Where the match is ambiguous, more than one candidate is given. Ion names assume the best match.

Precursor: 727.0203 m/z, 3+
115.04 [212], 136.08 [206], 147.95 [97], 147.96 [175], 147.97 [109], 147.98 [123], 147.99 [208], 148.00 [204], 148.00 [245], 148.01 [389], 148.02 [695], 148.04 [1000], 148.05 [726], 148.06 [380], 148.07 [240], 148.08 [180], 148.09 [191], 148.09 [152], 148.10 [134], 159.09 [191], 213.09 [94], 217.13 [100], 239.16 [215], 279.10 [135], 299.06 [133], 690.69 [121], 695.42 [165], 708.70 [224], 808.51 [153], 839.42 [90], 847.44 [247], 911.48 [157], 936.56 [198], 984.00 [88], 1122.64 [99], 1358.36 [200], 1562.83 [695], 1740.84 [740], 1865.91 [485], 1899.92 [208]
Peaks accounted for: 695.42 (y6), 808.51 (y7), 936.56 (y8), 1122.64 (y9), 1562.83 (y13), 839.42 (y14²⁺), 1865.91 (y16), 984.00 (y17²⁺), 213.09 (b2), 159.09 (imm W)
Putative peptide: DPTGMDPDDIWQLSSSLK[+8.0142]R[+10.0083]
How sure: 0.90
Lower-ranked matches: -
PTMs: a heavy SILAC label on K18 and a heavy SILAC label on R19 | Backbone bonds with an ion: 8 of 18 | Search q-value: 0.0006 | Measured neutral mass: 2178.039 Da

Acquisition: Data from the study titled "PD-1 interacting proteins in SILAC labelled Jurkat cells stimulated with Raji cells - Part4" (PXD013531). In terms of species, the sample is from Homo sapiens. Sample conditions: strain: Jurkat T cells with heavy-labelled Raji B cells; material: PD-1-OST affinity-purified complexes from cell lysate; extract: Strep-Tactin affinity purification. Digestion: trypsin. The instrument in this experiment was Orbitrap Fusion Lumos. The software merged each recognised isotope cluster into one peak at charge 1.